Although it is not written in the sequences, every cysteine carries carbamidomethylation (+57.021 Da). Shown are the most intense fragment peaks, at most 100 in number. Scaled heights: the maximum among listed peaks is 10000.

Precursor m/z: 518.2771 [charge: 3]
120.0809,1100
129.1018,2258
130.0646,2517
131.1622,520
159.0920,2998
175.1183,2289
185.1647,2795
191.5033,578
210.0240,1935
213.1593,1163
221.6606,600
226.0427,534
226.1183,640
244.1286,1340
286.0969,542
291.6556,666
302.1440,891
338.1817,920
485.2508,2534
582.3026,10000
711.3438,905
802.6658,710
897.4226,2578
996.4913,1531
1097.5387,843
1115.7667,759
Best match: LVDKTVWEPFYR
Probability: 99%
Mods: none
Calculated mass: 1551.8086 Da
Precursor error: +0.6 ppm
Intensity explained: 72%
Residues whose order the peaks leave open: L1-V2, D3-K4
Fragment matches: 582.3026 -> y4; 159.0920 -> immonium W; 185.1647 -> a2; 897.4226 -> y6; 485.2508 -> y3; 175.1183 -> y1; 996.4913 -> y7; 244.1286 -> internal-DK; 213.1593 -> b2; 120.0809 -> immonium F; 338.1817 -> y2; 711.3438 -> y5; 1097.5387 -> y8; 291.6556 -> y4(2+)

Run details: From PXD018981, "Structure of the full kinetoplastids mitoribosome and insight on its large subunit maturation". Species in the dataset: Leishmania tarentolae and Trypanosoma cruzi cruzi. Digestion enzyme: trypsin. Spectra were acquired on Q Exactive.